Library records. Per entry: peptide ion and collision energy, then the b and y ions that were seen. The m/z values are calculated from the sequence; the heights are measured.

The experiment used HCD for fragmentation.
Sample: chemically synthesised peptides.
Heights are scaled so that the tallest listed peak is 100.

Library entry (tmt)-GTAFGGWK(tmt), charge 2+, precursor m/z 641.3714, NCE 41
287.192: 53 [b1], 376.276: 100 [y1], 388.239: 60 [b2], 459.276: 72 [b3], 606.345: 46 [b4],
619.377: 42 [y3], 663.366: 31 [b5], 676.398: 62 [y4], 720.388: 45 [b6], 823.466: 39 [y5],
894.503: 18 [y6], 906.467: 19 [b7], 995.551: 14 [y7]

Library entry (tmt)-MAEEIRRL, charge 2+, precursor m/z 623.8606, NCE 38
288.203: 15 [y2], 361.211: 10 [b1], 432.248: 6 [b2], 444.304: 2 [y3], 480.263: 9 [b6²⁺],
557.388: 10 [y4], 558.313: 100 [b7²⁺], 561.290: 12 [b3], 686.431: 5 [y5], 690.333: 25 [b4],
803.417: 9 [b5], 886.510: 5 [y7], 959.518: 14 [b6]

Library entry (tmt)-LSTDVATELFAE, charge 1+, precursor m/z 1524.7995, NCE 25
343.254: 9 [b1], 430.286: 9 [b2], 531.334: 8 [b3], 646.361: 58 [b4], 745.429: 51 [b5],
816.466: 55 [b6], 917.514: 31 [b7], 1046.557: 78 [b8], 1159.641: 100 [b9], 1182.552: 2 [y11],
1306.709: 78 [b10], 1377.746: 51 [b11]

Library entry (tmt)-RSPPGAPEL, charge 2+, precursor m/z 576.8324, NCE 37
132.102: 6 [y1], 261.145: 11 [y2], 334.208: 8 [b4²⁺], 358.197: 100 [y3], 362.719: 23 [b5²⁺],
386.271: 25 [b1], 398.237: 46 [b6²⁺], 429.234: 5 [y4], 446.764: 38 [b7²⁺], 473.303: 20 [b2],
511.285: 72 [b8²⁺], 570.356: 2 [b3], 583.309: 7 [y6], 667.409: 1 [b4], 680.361: 29 [y7],
724.430: 22 [b5], 795.467: 66 [b6], 1021.563: 5 [b8]

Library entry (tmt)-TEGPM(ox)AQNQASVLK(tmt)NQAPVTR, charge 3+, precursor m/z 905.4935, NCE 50
175.119: 39 [y1], 276.167: 8 [y2], 331.218: 42 [b1], 375.235: 2 [y3], 393.217: 2 [y7²⁺],
460.260: 53 [b2], 472.288: 35 [y4], 517.282: 100 [b3], 543.325: 16 [y5], 571.846: 1 [y8²⁺],
614.335: 14 [b4], 671.383: 15 [y6], 761.370: 8 [b5], 785.426: 17 [y7], 832.407: 3 [b6],
1142.684: 5 [y8], 1255.768: 5 [y9], 1354.837: 3 [y10], 1441.869: 4 [y11], 1512.906: 2 [y12]

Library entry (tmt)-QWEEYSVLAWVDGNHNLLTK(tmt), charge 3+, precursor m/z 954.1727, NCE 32
358.229: 43 [b1], 376.276: 81 [y1], 477.323: 99 [y2], 477.800: 64 [y6²⁺], 534.822: 9 [y7²⁺],
544.308: 22 [b2], 563.333: 70 [y8²⁺], 590.407: 91 [y3], 620.846: 29 [y9²⁺], 670.380: 37 [y10²⁺],
673.351: 27 [b3], 703.492: 76 [y4], 763.420: 33 [y11²⁺], 798.938: 19 [y12²⁺], 802.393: 37 [b4],
817.534: 100 [y5], 855.480: 16 [y13²⁺], 965.457: 18 [b5], 1022.492: 23 [b15²⁺], 1052.489: 24 [b6],
1079.513: 22 [b16²⁺], 1125.658: 24 [y8], 1136.055: 23 [b17²⁺], 1151.557: 58 [b7], 1240.685: 53 [y9],
1264.641: 37 [b8], 1335.678: 66 [b9], 1339.753: 25 [y10], 1525.832: 10 [y11]

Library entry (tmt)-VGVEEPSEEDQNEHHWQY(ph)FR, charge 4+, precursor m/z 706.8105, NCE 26
329.239: 1 [b1], 386.260: 4 [b2], 485.328: 22 [b3], 508.711: 2 [y6²⁺], 577.240: 2 [y7²⁺],
590.234: 2 [y12³⁺], 614.371: 35 [b4], 633.248: 3 [y13³⁺], 662.259: 2 [y14³⁺], 693.276: 3 [y4],
694.609: 100 [y15³⁺], 698.783: 4 [y9²⁺], 743.414: 71 [b5], 762.812: 3 [y10²⁺], 820.326: 11 [y11²⁺],
879.355: 2 [y5], 884.847: 14 [y12²⁺], 927.498: 2 [b7], 949.368: 10 [y13²⁺], 992.884: 18 [y14²⁺],
1016.414: 1 [y6], 1041.411: 28 [y15²⁺], 1056.541: 1 [b8]

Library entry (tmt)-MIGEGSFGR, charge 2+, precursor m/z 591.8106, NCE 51
175.119: 78 [y1], 232.140: 14 [y2], 361.211: 100 [b1], 379.209: 10 [y3], 466.241: 5 [y4],
474.295: 36 [b2], 523.262: 24 [y5], 531.316: 43 [b3], 652.305: 2 [y6], 660.359: 34 [b4],
709.326: 6 [y7], 717.380: 24 [b5], 804.412: 6 [b6], 822.410: 3 [y8]

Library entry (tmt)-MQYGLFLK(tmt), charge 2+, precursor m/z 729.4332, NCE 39
361.211: 99 [b1], 376.276: 92 [y1], 489.269: 100 [b2], 489.360: 49 [y2], 636.428: 44 [y3],
652.333: 35 [b3], 709.354: 90 [b4], 749.512: 14 [y4], 806.534: 38 [y5], 822.438: 66 [b5],
969.507: 35 [b6], 1082.591: 12 [b7], 1097.656: 12 [y7]

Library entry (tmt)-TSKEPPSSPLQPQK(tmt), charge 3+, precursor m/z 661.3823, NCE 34
301.197: 19 [y3²⁺], 376.276: 21 [y1], 386.724: 3 [b5²⁺], 435.250: 6 [b6²⁺], 478.766: 2 [b7²⁺],
504.334: 8 [y2], 522.282: 14 [b8²⁺], 546.345: 5 [b3], 570.809: 9 [b9²⁺], 601.387: 100 [y3],
627.351: 5 [b10²⁺], 654.380: 9 [y10²⁺], 675.387: 27 [b4], 691.380: 12 [b11²⁺], 729.446: 7 [y4],
772.440: 3 [b5], 939.582: 8 [y6], 956.525: 6 [b7], 1043.557: 18 [b8], 1253.694: 5 [b10],
1381.752: 2 [b11]